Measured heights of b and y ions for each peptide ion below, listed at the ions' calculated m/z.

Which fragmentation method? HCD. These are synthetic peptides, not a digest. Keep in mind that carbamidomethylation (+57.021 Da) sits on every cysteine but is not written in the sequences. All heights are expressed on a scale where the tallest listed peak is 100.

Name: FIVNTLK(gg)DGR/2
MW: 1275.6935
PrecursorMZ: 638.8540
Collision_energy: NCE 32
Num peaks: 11
175.119 14 y1
232.140 27 y2
261.160 64 b2
347.167 19 y3
360.228 6 b3
508.778 11 y8 2+
589.305 29 y4
702.389 24 y5
803.437 34 y6
917.480 78 y7
1016.548 100 y8

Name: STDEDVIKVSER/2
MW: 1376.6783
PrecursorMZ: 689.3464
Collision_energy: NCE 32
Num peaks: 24
175.119 43 y1
189.087 23 b2
304.114 22 b3
304.162 7 y2
366.224 3 y6 2+
391.194 52 y3
415.758 7 y7 2+
433.157 12 b4
473.272 15 y8 2+
490.262 60 y4
537.793 29 y9 2+
548.183 42 b5
595.307 41 y10 2+
618.357 100 y5
645.830 18 y11 2+
647.252 29 b6
731.441 100 y6
760.336 7 b7
830.509 38 y7
945.536 44 y8
987.499 10 b9
1074.579 21 y9
1189.606 30 y10
1203.574 2 b11

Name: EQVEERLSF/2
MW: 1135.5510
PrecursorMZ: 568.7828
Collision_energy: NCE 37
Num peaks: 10
166.086 22 y1
253.118 12 y2
258.108 22 b2
357.177 2 b3
522.303 21 y4
651.346 56 y5
771.363 3 b6
780.389 100 y6
879.457 93 y7
971.479 1 b8

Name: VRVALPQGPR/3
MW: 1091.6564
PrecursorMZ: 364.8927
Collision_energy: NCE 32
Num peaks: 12
136.589 1 y2 2+
175.119 16 y1
213.645 2 b4 2+
256.177 15 b2
272.172 8 y2
277.656 24 y5 2+
329.193 66 y3
355.245 16 b3
426.282 100 b4
457.252 54 y4
539.366 90 b5
554.305 61 y5

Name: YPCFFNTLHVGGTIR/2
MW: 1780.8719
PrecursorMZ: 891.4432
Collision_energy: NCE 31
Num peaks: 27
175.119 18 y1
261.123 14 b2
288.203 5 y2
389.251 2 y3
421.154 34 b3
446.272 7 y4
503.294 66 y5
534.301 2 y10 2+
568.222 14 b4
602.362 43 y6
607.836 2 y11 2+
681.370 12 y12 2+
715.291 7 b5
739.421 71 y7
761.385 35 y13 2+
809.912 100 y14 2+
829.334 7 b6
852.505 38 y8
930.381 3 b7
953.553 29 y9
1043.466 5 b8
1067.596 54 y10
1180.524 14 b9
1214.664 53 y11
1279.593 10 b10
1361.732 31 y12
1521.763 28 y13

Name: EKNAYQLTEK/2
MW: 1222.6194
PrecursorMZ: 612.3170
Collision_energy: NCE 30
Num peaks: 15
147.113 16 y1
258.145 15 b2
276.155 15 y2
372.188 12 b3
377.203 35 y3
443.225 6 b4
490.287 25 y4
547.796 10 y9 2+
606.288 3 b5
618.346 24 y5
734.347 2 b6
781.409 49 y6
847.431 2 b7
852.446 100 y7
948.479 2 b8

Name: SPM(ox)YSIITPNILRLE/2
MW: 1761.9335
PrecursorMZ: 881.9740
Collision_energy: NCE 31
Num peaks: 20
148.060 4 y1
185.092 5 b2
332.127 15 b3
417.246 7 y3
495.191 22 b4
530.330 11 y4
582.223 19 b5
643.414 2 y5
695.307 14 b6
757.457 3 y6
808.391 9 b7
838.458 11 y14 2+
854.509 76 y7
909.439 5 b8
955.557 77 y8
1068.641 100 y9
1181.725 37 y10
1268.757 44 y11
1431.821 27 y12
1578.856 4 y13

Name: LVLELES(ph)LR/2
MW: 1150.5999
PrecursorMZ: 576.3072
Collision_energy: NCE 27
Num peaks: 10
175.119 14 y1
213.160 73 b2
288.203 12 y2
326.244 14 b3
455.286 11 b4
470.231 17 y7 2+
697.328 47 y5
826.371 29 y6
939.455 100 y7
1038.523 9 y8

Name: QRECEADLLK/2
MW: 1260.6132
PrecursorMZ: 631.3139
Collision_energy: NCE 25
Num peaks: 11
147.113 69 y1
260.197 38 y2
373.281 62 y3
445.177 23 b7 2+
501.719 31 b8 2+
558.261 15 b9 2+
559.345 15 y5
703.283 15 b5
889.347 100 b7
1002.431 69 b8
1115.515 85 b9

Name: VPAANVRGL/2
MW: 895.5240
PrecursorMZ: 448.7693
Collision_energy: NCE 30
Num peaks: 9
197.128 5 b2
268.166 2 b3
345.224 1 y3
399.235 100 y8 2+
444.293 2 y4
558.336 7 y5
629.373 21 y6
700.410 33 y7
797.463 12 y8

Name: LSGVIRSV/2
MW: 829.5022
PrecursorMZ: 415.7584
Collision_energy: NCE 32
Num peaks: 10
118.086 2 y1
201.123 11 b2
205.118 1 y2
258.145 3 b3
357.213 1 b4
361.219 5 y3
474.303 28 y4
573.372 7 y5
630.393 77 y6
717.425 100 y7

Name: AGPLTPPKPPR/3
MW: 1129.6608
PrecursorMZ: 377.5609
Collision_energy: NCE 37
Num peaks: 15
129.066 15 b2
175.119 30 y1
185.116 9 y3 2+
226.119 2 b3
249.163 2 y4 2+
272.172 19 y2
297.690 25 y5 2+
346.216 75 y6 2+
369.224 100 y3
396.740 5 y7 2+
497.319 15 y4
594.372 75 y5
691.425 61 y6
792.473 10 y7
905.557 4 y8

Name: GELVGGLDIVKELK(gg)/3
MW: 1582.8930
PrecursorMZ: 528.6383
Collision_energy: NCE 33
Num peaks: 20
187.071 100 b2
261.156 69 y1
300.155 95 b3
374.240 24 y2
399.224 16 b4
456.245 23 b5
479.782 3 y7 2+
503.282 7 y3
536.324 43 y8 2+
564.835 25 y9 2+
593.346 17 y10 2+
631.377 57 y4
642.880 12 y11 2+
699.422 4 y12 2+
730.446 88 y5
843.530 33 y6
958.557 64 y7
1071.641 16 y8
1128.662 8 y9
1185.684 24 y10

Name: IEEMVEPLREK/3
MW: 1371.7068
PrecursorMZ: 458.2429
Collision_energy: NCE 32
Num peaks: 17
147.113 6 y1
243.134 23 b2
276.155 1 y2
321.700 22 y5 2+
372.177 12 b3
386.222 3 y6 2+
432.257 6 y3
435.756 5 y7 2+
501.276 8 y8 2+
503.217 4 b4
545.341 7 y4
565.797 6 y9 2+
630.319 6 y10 2+
642.393 100 y5
771.436 38 y6
870.504 23 y7
1001.545 7 y8